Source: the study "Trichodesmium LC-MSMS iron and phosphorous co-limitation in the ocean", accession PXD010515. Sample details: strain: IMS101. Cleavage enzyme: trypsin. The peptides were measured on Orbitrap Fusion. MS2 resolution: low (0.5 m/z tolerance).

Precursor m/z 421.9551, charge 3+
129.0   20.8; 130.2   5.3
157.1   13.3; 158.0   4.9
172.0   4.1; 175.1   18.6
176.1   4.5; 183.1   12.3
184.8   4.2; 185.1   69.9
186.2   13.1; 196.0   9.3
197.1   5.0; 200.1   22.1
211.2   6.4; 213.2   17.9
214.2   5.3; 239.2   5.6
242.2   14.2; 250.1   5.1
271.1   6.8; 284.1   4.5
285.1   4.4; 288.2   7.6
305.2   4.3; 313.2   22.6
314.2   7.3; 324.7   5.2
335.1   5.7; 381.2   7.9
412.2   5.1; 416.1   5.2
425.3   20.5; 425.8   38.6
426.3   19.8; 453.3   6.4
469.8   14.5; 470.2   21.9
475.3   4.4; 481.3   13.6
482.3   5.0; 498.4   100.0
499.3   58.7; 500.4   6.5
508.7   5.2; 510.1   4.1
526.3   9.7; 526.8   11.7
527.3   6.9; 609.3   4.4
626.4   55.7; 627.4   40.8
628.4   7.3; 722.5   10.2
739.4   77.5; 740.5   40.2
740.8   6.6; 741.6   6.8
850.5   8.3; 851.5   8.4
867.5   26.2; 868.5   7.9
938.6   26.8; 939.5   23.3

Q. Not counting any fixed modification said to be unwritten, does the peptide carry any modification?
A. No.

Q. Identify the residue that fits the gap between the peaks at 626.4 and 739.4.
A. Gap of 113.0 observed, consistent with residue mass 113.1 for leucine or isoleucine (L/I).

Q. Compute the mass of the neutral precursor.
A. 1262.843 Da. Working: subtract the proton mass 1.00728 from the m/z, then multiply by 3.

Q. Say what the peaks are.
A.
- 175.1: y1
- 288.2: y2
- 498.4: y4
- 626.4: y5
- 739.4: y6
- 867.5: y7
- 938.6: y8
- 470.2: y8^2+
- 526.8: y9^2+
- 213.2: b2
- 157.1: y1-H2O
- 271.1: y2-NH3
- 481.3: y4-NH3
- 609.3: y5-NH3
- 722.5: y6-NH3
- 850.5: y7-NH3
- 185.1: a2
- 482.3: y4-NH3 isotope
- 740.5: y6 isotope
- 868.5: y7 isotope

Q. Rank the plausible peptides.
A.
#1 LVLAQLKPLLR, 99%

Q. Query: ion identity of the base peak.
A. That's y4 at m/z 498.4, in other words the last 4 residues (PLLR), charge 1+.